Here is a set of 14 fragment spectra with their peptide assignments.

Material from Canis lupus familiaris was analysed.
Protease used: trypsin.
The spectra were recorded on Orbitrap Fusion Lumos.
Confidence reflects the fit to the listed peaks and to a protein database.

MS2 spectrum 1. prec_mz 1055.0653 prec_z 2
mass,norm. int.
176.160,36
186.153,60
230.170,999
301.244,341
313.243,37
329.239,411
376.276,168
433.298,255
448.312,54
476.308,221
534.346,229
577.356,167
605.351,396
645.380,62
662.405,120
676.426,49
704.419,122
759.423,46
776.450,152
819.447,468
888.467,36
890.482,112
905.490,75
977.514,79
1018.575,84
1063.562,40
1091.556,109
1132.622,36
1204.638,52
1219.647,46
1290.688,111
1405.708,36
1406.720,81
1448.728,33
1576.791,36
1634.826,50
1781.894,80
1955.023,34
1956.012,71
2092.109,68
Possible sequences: {"[TMT6plex]-VFEVDASNLENQTGK[TMT6plex]": 0.99}
Precursor error: +0.2 ppm
Identified fragments:
m/z 376.276: y1
m/z 433.298: y2
m/z 534.346: y3
m/z 662.405: y4
m/z 776.450: y5
m/z 905.490: y6
m/z 1018.575: y7
m/z 1132.622: y8
m/z 1219.647: y9
m/z 1290.688: y10
m/z 1405.708: y11
m/z 329.239: b1
m/z 476.308: b2
m/z 605.351: b3
m/z 704.419: b4
m/z 819.447: b5
m/z 890.482: b6
m/z 977.514: b7
m/z 1091.556: b8
m/z 1204.638: b9
m/z 645.380: y4-NH3
m/z 759.423: y5-NH3
m/z 888.467: y6-NH3
m/z 301.244: a1
m/z 448.312: a2
m/z 577.356: a3
m/z 676.426: a4
m/z 1063.562: a8
m/z 230.170: tag ion

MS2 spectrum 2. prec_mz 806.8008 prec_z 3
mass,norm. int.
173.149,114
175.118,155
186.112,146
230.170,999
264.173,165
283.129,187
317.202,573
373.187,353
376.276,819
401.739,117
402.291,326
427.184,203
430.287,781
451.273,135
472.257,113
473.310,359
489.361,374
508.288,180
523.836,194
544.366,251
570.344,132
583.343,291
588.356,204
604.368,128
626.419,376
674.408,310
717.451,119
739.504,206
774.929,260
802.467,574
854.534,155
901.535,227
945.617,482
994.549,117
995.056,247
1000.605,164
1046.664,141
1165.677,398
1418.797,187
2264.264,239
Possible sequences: {"[TMT6plex]-SLPFQVVNEETPK[TMT6plex]DK[TMT6plex]": 0.99}
Precursor error: +1.3 ppm
Identified fragments:
m/z 376.276: y1
m/z 945.617: y4
m/z 473.310: y4(2+)
m/z 1046.664: y5
m/z 523.836: y5(2+)
m/z 588.356: y6(2+)
m/z 1418.797: y8
m/z 995.056: y13(2+)
m/z 317.202: b1
m/z 430.287: b2
m/z 674.408: b4
m/z 802.467: b5
m/z 901.535: b6
m/z 1000.605: b7
m/z 402.291: a2
m/z 373.187: int PFQ
m/z 472.257: int PFQV
m/z 570.344: int PK[TMT6plex]D
m/z 230.170: tag ion

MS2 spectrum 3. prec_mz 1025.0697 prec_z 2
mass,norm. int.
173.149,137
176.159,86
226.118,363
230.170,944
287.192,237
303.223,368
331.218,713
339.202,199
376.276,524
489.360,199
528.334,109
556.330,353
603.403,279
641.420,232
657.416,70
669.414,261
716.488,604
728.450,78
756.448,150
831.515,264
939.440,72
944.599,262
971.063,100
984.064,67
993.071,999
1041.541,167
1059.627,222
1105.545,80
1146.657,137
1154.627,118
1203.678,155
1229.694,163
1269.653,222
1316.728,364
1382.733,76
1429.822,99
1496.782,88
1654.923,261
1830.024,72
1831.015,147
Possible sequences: {"[TMT6plex]-TPQISM[Oxidation]SDIDLNLK[TMT6plex]": 0.99}
Precursor error: +0.9 ppm
Identified fragments:
m/z 376.276: y1
m/z 489.360: y2
m/z 603.403: y3
m/z 716.488: y4
m/z 831.515: y5
m/z 944.599: y6
m/z 1059.627: y7
m/z 1146.657: y8
m/z 331.218: b1
m/z 556.330: b3
m/z 669.414: b4
m/z 756.448: b5
m/z 1105.545: b8
m/z 1229.694: y9-CH4SO
m/z 1316.728: y10-CH4SO
m/z 1654.923: y13-CH4SO
m/z 1041.541: b8-CH4SO
m/z 1154.627: b9-CH4SO
m/z 1269.653: b10-CH4SO
m/z 1382.733: b11-CH4SO
m/z 1496.782: b12-CH4SO
m/z 303.223: a1
m/z 528.334: a3
m/z 641.420: a4
m/z 728.450: a5
m/z 993.071: precursor-CH4SO(2+)
m/z 226.118: int PQ
m/z 339.202: int PQI
m/z 230.170: tag ion

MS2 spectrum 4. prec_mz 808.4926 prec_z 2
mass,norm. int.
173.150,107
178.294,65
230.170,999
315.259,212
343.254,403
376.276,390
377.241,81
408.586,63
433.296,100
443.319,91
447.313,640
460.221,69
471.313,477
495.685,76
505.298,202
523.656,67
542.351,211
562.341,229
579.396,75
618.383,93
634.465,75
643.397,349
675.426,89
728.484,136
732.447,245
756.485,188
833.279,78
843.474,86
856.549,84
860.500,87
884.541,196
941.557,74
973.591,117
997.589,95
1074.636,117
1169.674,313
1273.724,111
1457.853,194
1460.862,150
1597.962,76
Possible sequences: {"[TMT6plex]-LQATLQGLDAK[TMT6plex]": 0.99}
Precursor error: -0.3 ppm
Identified fragments:
m/z 376.276: y1
m/z 447.313: y2
m/z 562.341: y3
m/z 675.426: y4
m/z 732.447: y5
m/z 860.500: y6
m/z 973.591: y7
m/z 1074.636: y8
m/z 1273.724: y10
m/z 343.254: b1
m/z 471.313: b2
m/z 542.351: b3
m/z 643.397: b4
m/z 756.485: b5
m/z 884.541: b6
m/z 941.557: b7
m/z 1169.674: b9
m/z 843.474: y6-NH3
m/z 315.259: a1
m/z 443.319: a2
m/z 728.484: a5
m/z 856.549: a6
m/z 230.170: tag ion

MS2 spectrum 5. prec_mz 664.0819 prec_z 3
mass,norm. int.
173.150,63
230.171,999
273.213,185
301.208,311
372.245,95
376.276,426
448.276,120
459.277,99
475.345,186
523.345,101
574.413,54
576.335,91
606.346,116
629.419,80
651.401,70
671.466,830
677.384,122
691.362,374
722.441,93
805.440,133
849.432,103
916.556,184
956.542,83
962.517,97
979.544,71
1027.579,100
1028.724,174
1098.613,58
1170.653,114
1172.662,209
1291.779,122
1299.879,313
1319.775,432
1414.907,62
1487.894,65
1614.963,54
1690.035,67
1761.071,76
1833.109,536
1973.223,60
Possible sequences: {"[TMT6plex]-AFQDGTLK[TMT6plex]PVVK[TMT6plex]": 0.99}
Precursor error: +0.4 ppm
Identified fragments:
m/z 376.276: y1
m/z 475.345: y2
m/z 574.413: y3
m/z 671.466: y4
m/z 1028.724: y5
m/z 1299.879: y8
m/z 1414.907: y9
m/z 1690.035: y11
m/z 301.208: b1
m/z 448.276: b2
m/z 576.335: b3
m/z 691.362: b4
m/z 849.432: b6
m/z 962.517: b7
m/z 1319.775: b8
m/z 1614.963: b11
m/z 273.213: a1
m/z 1291.779: a8
m/z 629.419: int GTLK[TMT6plex]
m/z 230.171: tag ion

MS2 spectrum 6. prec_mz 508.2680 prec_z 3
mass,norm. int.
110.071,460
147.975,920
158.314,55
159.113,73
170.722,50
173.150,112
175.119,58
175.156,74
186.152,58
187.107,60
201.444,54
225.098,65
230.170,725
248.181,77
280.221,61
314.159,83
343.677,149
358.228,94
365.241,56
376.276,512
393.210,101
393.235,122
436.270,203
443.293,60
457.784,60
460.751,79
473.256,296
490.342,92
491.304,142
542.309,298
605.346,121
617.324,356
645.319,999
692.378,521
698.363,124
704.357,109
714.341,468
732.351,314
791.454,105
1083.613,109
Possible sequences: {"[TMT6plex]-YDHSVSNDK[TMT6plex]": 0.99}
Precursor error: -0.5 ppm
Identified fragments:
m/z 376.276: y1
m/z 491.304: y2
m/z 605.346: y3
m/z 692.378: y4
m/z 791.454: y5
m/z 393.235: b1
m/z 645.319: b3
m/z 732.351: b4
m/z 314.159: b3-H2O(2+)
m/z 714.341: b4-H2O
m/z 365.241: a1
m/z 617.324: a3
m/z 704.357: a4
m/z 159.113: int SV-CO
m/z 187.107: int SV
m/z 225.098: int HS
m/z 110.071: Imm-H
m/z 230.170: tag ion

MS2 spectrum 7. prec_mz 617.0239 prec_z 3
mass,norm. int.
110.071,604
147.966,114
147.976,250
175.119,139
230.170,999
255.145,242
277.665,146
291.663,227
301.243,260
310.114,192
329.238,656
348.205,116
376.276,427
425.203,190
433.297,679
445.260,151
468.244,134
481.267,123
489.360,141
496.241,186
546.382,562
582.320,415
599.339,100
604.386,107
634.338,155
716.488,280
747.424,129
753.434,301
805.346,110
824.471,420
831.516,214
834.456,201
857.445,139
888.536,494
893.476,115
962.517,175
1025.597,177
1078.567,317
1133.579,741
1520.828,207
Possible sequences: {"[TMT6plex]-VPPTEAHGDVALGK[TMT6plex]": 0.99}
Precursor error: -0.7 ppm
Identified fragments:
m/z 376.276: y1
m/z 433.297: y2
m/z 546.382: y3
m/z 716.488: y5
m/z 831.516: y6
m/z 888.536: y7
m/z 1025.597: y8
m/z 1520.828: y13
m/z 329.238: b1
m/z 753.434: b5
m/z 824.471: b6
m/z 481.267: b7(2+)
m/z 1133.579: b9
m/z 301.243: a1
m/z 310.114: int HGD
m/z 425.203: int PPTE
m/z 496.241: int PPTEA
m/z 110.071: Imm-H
m/z 230.170: tag ion

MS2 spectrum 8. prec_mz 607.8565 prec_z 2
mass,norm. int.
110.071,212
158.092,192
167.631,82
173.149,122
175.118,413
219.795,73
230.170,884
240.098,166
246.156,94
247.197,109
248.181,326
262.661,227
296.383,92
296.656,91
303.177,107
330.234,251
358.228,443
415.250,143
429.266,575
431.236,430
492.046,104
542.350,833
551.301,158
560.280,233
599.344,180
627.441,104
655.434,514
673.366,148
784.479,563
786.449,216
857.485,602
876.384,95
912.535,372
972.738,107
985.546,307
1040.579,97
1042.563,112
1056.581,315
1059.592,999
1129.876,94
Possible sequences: {"[TMT6plex]-QALLEQQR": 0.99}
Precursor error: +0.2 ppm
Identified fragments:
m/z 175.118: y1
m/z 303.177: y2
m/z 431.236: y3
m/z 560.280: y4
m/z 673.366: y5
m/z 786.449: y6
m/z 857.485: y7
m/z 358.228: b1
m/z 429.266: b2
m/z 542.350: b3
m/z 655.434: b4
m/z 784.479: b5
m/z 912.535: b6
m/z 158.092: y1-NH3
m/z 330.234: a1
m/z 627.441: a4
m/z 599.344: precursor-NH3(2+)
m/z 230.170: tag ion

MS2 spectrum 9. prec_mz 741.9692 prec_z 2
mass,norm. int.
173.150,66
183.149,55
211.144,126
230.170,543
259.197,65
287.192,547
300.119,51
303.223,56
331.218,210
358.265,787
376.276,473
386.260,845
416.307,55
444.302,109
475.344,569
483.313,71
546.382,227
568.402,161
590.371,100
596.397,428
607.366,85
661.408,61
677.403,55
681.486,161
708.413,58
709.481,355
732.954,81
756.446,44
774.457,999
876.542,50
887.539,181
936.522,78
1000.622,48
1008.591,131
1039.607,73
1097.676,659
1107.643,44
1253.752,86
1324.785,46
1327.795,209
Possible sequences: {"[TMT6plex]-GVPLLPSDVK[TMT6plex]": 0.99}
Precursor error: +1.0 ppm
Identified fragments:
m/z 376.276: y1
m/z 475.344: y2
m/z 590.371: y3
m/z 677.403: y4
m/z 774.457: y5
m/z 887.539: y6
m/z 1000.622: y7
m/z 1097.676: y8
m/z 287.192: b1
m/z 386.260: b2
m/z 483.313: b3
m/z 596.397: b4
m/z 709.481: b5
m/z 1008.591: b8
m/z 756.446: y5-H2O
m/z 259.197: a1
m/z 358.265: a2
m/z 568.402: a4
m/z 681.486: a5
m/z 183.149: int PL-CO
m/z 211.144: int PL
m/z 300.119: int PSD
m/z 230.170: tag ion

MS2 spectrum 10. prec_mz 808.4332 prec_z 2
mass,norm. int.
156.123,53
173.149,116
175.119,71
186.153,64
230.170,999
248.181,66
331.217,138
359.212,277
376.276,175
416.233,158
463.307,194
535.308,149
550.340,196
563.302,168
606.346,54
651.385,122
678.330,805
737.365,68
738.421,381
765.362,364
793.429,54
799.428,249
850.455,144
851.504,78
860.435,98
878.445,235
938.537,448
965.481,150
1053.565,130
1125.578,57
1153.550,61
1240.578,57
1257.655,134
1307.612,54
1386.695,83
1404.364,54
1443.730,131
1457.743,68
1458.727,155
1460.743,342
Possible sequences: {"[TMT6plex]-EGFDSISTSSK[TMT6plex]": 0.99}
Precursor error: +0.7 ppm
Identified fragments:
m/z 376.276: y1
m/z 463.307: y2
m/z 550.340: y3
m/z 651.385: y4
m/z 738.421: y5
m/z 851.504: y6
m/z 938.537: y7
m/z 1053.565: y8
m/z 1257.655: y10
m/z 359.212: b1
m/z 416.233: b2
m/z 563.302: b3
m/z 678.330: b4
m/z 765.362: b5
m/z 878.445: b6
m/z 965.481: b7
m/z 1153.550: b9
m/z 1240.578: b10
m/z 860.435: b6-H2O
m/z 331.217: a1
m/z 535.308: a3
m/z 737.365: a5
m/z 850.455: a6
m/z 799.428: precursor-H2O(2+)
m/z 230.170: tag ion

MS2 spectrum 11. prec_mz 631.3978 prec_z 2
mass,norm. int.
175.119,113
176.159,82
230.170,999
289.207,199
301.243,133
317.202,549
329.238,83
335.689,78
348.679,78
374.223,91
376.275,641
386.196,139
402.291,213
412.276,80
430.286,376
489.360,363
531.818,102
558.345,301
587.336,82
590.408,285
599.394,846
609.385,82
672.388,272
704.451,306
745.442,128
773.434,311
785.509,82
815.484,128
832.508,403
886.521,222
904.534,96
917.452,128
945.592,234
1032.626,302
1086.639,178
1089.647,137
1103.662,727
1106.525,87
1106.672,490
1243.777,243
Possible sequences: {"[TMT6plex]-SIQNTLK[TMT6plex]": 0.99}
Precursor error: +0.2 ppm
Identified fragments:
m/z 376.275: y1
m/z 489.360: y2
m/z 590.408: y3
m/z 704.451: y4
m/z 832.508: y5
m/z 945.592: y6
m/z 317.202: b1
m/z 430.286: b2
m/z 558.345: b3
m/z 672.388: b4
m/z 773.434: b5
m/z 886.521: b6
m/z 815.484: y5-NH3
m/z 412.276: b2-H2O
m/z 289.207: a1
m/z 402.291: a2
m/z 745.442: a5
m/z 230.170: tag ion

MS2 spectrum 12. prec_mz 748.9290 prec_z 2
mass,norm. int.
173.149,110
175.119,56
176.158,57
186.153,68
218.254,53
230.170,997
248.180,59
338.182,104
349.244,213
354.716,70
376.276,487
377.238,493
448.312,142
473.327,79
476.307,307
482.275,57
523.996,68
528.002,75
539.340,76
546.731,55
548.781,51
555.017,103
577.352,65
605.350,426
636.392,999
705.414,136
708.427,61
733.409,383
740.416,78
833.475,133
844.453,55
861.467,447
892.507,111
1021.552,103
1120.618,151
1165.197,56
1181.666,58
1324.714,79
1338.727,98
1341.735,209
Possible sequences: {"[TMT6plex]-FVEQQPYK[TMT6plex]": 0.99}
Precursor error: -0.4 ppm
Identified fragments:
m/z 376.276: y1
m/z 539.340: y2
m/z 636.392: y3
m/z 892.507: y5
m/z 1021.552: y6
m/z 1120.618: y7
m/z 377.238: b1
m/z 476.307: b2
m/z 605.350: b3
m/z 733.409: b4
m/z 861.467: b5
m/z 349.244: a1
m/z 448.312: a2
m/z 577.352: a3
m/z 705.414: a4
m/z 833.475: a5
m/z 740.416: precursor-NH3(2+)
m/z 230.170: tag ion

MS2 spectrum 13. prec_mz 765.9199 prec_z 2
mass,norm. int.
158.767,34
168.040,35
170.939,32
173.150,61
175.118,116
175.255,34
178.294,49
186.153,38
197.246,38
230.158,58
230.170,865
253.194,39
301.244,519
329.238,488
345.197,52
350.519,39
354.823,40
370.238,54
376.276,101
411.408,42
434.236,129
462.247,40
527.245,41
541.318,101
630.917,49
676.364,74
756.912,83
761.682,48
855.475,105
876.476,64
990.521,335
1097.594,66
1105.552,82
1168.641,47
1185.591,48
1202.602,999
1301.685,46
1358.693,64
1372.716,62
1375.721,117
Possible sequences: {"[TMT6plex]-VPDNSLLEATSR": 0.99}
Precursor error: +0.0 ppm
Identified fragments:
m/z 175.118: y1
m/z 434.236: y4
m/z 676.364: y6
m/z 876.476: y8
m/z 990.521: y9
m/z 1105.552: y10
m/z 1202.602: y11
m/z 329.238: b1
m/z 541.318: b3
m/z 855.475: b6
m/z 1097.594: b8
m/z 1168.641: b9
m/z 301.244: a1
m/z 756.912: precursor-H2O(2+)
m/z 527.245: int PDNSL
m/z 230.170: tag ion

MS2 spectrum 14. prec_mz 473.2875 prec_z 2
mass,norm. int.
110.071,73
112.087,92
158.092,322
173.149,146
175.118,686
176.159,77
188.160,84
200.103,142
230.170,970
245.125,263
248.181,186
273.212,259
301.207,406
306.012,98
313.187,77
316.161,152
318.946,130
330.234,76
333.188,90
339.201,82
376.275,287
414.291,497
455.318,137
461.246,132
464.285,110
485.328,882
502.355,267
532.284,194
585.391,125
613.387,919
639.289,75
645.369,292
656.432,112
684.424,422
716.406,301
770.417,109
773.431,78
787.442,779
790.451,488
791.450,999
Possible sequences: {"[TMT6plex]-ALAQASR": 0.99}
Precursor error: -0.2 ppm
Identified fragments:
m/z 175.118: y1
m/z 333.188: y3
m/z 461.246: y4
m/z 532.284: y5
m/z 645.369: y6
m/z 301.207: b1
m/z 414.291: b2
m/z 485.328: b3
m/z 613.387: b4
m/z 684.424: b5
m/z 158.092: y1-NH3
m/z 245.125: y2-NH3
m/z 316.161: y3-NH3
m/z 273.212: a1
m/z 585.391: a4
m/z 656.432: a5
m/z 464.285: precursor-H2O(2+)
m/z 200.103: int AQ
m/z 313.187: int LAQ
m/z 112.087: Imm-R-NH3
m/z 230.170: tag ion